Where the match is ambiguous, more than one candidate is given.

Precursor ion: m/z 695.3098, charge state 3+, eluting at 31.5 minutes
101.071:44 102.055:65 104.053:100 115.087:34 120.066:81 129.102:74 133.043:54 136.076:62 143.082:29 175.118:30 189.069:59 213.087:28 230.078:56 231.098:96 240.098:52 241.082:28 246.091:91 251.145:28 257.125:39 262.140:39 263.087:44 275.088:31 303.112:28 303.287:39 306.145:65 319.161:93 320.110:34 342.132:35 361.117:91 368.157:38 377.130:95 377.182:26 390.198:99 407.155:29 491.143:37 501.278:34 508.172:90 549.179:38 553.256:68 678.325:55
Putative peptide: AAC(cam)EQLHQQQQQQQEET (40%)
Annotated peaks:
101.071	imm(Q)
102.055	y1-H2O
115.087	a2
120.066	y1
133.043	imm(C(cam))
143.082	b2
231.098	y2-H2O
303.112	b3

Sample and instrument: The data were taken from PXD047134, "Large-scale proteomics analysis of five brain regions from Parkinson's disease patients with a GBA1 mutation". Sampled organism(s): Homo sapiens. The sample: material: brain tissue; clinical group: idiopathic Parkinson's disease. Digestion: trypsin. Instrument used: Q Exactive HF. Fragmentation used: HCD.